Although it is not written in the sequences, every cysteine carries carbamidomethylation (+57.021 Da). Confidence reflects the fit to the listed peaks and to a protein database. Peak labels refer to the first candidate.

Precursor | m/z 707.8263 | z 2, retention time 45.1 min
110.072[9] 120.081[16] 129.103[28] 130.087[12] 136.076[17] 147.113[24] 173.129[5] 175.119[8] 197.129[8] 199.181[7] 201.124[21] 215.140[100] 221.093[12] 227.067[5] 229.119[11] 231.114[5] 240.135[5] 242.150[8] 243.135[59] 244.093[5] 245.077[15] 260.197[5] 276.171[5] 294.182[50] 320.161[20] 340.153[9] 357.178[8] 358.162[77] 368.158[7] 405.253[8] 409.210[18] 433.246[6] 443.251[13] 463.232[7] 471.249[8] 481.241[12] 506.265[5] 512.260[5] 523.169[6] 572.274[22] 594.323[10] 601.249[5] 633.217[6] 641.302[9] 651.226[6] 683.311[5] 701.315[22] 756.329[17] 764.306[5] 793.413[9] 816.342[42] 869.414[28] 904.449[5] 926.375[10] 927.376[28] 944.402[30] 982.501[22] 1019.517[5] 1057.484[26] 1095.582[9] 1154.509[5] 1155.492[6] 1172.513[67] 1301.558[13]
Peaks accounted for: a(2) at 215.140 | b(3) at 358.162 | y(9) at 1172.513 | b(2) at 243.135 | y(2) at 294.182 | y(6) at 816.342 | y(7) at 944.402 | y(1)-H2O at 129.103 | y(7)-NH3 at 927.376 | y(8) at 1057.484 | y(1) at 147.113 | y(5) at 701.315 | y(4) at 572.274 | internal DL-CO at 201.124 | y(3) at 409.210 | Y immonium at 136.076 | F immonium at 120.081 | internal ED at 245.077 | a(4) at 443.251 | y(10) at 1301.558 | y(1)-NH3 at 130.087 | internal DL at 229.119 | b(3)-H2O at 340.153 | internal LQ at 242.150 | b(4) at 471.249 | internal DLQ at 357.178 | internal DEYD at 523.169 | y(9)-NH3 at 1155.492 | y(5)-H2O at 683.311 | internal QD at 244.093 | internal ED-H2O at 227.067 | y(2)-H2O at 276.171 | y(9)-H2O at 1154.509
Assignment: LEDLQDEYDFK (0.99)
Molecular formula: C63H91N13O24; Calculated monoisotopic mass: 1413.6300 Da; Error: +5.7 ppm; Matched intensity: 74%; Source protein: Signal transducer and activator of transcription 1-alpha/beta (STAT1, P42224); Observed mass: 1413.638 Da

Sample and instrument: This one is from Homo sapiens. The fragmentation method was HCD.